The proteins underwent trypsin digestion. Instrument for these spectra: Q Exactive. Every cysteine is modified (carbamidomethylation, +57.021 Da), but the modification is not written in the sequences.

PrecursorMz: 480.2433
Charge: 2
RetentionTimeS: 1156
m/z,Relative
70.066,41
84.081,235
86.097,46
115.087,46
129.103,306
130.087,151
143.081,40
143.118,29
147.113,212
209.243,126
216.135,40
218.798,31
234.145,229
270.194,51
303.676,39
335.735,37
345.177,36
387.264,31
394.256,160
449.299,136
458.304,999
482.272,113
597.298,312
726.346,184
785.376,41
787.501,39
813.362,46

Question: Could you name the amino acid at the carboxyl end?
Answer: That is lysine (K).

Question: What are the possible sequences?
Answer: RIPDDESK
Conf.: very strong, 99%
Competing matches: none close

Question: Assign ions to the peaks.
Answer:
m/z 597.298: b5
m/z 129.103: y1-18
m/z 84.081: immonium K-17
m/z 234.145: y2
m/z 147.113: y1
m/z 726.346: b6
m/z 130.087: y1-17
m/z 482.272: b4
m/z 270.194: b2
m/z 86.097: immonium L/I
m/z 70.066: immonium P
m/z 785.376: y7-18
m/z 216.135: y2-18
m/z 345.177: y3-18

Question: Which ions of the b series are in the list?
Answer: b2, b4, b5 and b6.

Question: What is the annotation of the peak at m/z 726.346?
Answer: The ion observed at m/z 726.346 is b6. It represents the first 6 residues (RIPDDE), charge 1+.

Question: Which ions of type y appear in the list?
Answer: y1 and y2.